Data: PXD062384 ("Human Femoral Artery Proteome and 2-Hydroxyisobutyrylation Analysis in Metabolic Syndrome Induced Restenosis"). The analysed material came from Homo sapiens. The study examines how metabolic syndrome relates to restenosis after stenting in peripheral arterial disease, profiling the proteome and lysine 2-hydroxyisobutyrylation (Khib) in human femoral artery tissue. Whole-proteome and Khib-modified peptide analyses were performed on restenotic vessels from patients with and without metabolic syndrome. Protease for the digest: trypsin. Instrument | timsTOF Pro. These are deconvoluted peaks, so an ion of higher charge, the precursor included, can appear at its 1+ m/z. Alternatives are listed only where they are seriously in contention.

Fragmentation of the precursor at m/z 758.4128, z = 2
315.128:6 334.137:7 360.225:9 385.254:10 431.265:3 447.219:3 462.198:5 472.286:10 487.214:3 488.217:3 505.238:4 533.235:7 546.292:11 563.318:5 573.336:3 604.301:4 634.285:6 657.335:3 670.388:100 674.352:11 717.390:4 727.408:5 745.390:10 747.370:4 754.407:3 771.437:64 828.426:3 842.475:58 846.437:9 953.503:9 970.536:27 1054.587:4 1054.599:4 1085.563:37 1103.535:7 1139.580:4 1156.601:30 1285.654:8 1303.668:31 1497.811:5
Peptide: VLFADQATPTSPIR [confident]
Modifications: none; Elemental formula: C68H110N18O21; Theoretical neutral mass: 1514.8093 Da; Precursor error: +1.2 ppm; Cleavages seen: 10 of 13; Precursor neutral mass: 1514.811 Da
Matched peaks:
315.128 internal ADQ
360.225 b3
385.254 y3
431.265 b4
462.198 internal FADQ
472.286 y4
546.292 b5
573.336 y5
670.388 y6
674.352 b6
717.390 a7
745.390 b7
754.407 y7-NH3
771.437 y7
828.426 b8-H2O
842.475 y8
846.437 b8
953.503 y9-NH3
970.536 y9
1085.563 y10
1139.580 y11-NH3
1156.601 y11
1285.654 y12-H2O
1303.668 y12